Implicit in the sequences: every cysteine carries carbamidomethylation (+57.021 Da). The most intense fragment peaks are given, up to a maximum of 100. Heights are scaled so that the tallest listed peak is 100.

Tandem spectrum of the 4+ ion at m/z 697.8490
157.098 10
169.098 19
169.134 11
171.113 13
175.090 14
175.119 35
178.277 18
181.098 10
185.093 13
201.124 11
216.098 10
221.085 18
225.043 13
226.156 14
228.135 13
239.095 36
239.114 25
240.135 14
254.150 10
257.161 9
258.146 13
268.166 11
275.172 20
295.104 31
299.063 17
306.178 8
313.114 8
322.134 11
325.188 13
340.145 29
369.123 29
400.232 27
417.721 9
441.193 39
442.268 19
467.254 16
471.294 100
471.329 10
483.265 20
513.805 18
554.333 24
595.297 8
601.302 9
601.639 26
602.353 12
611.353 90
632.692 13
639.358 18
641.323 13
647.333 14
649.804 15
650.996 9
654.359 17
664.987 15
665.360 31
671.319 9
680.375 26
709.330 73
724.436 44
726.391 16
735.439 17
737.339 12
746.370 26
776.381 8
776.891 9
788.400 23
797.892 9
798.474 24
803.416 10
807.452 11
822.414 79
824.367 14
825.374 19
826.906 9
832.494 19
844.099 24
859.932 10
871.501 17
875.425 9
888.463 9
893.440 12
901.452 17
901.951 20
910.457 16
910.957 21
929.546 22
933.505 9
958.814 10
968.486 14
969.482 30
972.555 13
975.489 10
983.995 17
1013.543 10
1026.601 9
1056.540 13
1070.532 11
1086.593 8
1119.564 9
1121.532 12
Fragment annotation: 275.172 -> y2 +QK, 471.294 -> y4 +PV, 709.330 -> y6 +GT[+79.9663], 822.414 -> y7 +L, 969.482 -> y8 +F, 1070.532 -> y9 +T, 647.333 -> y23(4+), 340.145 -> b3 +AMH, 441.193 -> b4 +T, 417.721 -> b8(2+), 933.505 -> b9 +V, 467.254 -> b9(2+), 1119.564 -> b11 +GE, 746.370 -> b14(2+) +EKD, 859.932 -> b16(2+) +IN, 910.457 -> b17(2+) +T, 983.995 -> b18(2+) +F, 257.161 -> y2-H2O, 258.146 -> y2-NH3, 554.333 -> y5-H3PO4, 611.353 -> y6-H3PO4, 306.178 -> y6-H3PO4(2+), 724.436 -> y7-H3PO4, 871.501 -> y8-H3PO4, 972.555 -> y9-H3PO4, 1086.593 -> y10-H3PO4, 826.906 -> y14-NH3(2+), 322.134 -> b3-H2O, 901.452 -> b17-H2O(2+), 901.951 -> b17-NH3(2+), 175.090 -> a2, 157.098 -> internal VG, 169.098 -> internal PA, 171.113 -> internal AV, 216.098 -> internal NT, 226.156 -> internal PK, 228.135 -> internal IN, 239.114 -> internal HT, 268.166 -> internal PAV, 325.188 -> internal PVQ, 910.957 -> b17(2+)+i
Best match: AMHTPKPAVGEEKDINTFLGT[+79.9663]PVQK (confidence 99%)
Modifications: phosphorylation on T21
Monoisotopic mass: 2787.3667 Da
Precursor neutral mass: 2787.367 Da
Order not shown by the fragments: A1-M2, P5-A8, G10-E11, E12-D14, I15-N16, G20-T21, P22-V23, Q24-K25

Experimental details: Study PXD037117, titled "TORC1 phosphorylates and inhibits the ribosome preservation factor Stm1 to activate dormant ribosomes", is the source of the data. The study's record names Saccharomyces cerevisiae and Homo sapiens. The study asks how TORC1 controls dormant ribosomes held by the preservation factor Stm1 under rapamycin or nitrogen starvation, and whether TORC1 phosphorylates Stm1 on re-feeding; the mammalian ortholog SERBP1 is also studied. Experimental condition: extract: phosphopeptides (Fe(III)-IMAC enrichment). What were the spectra measured on? Orbitrap Fusion Lumos.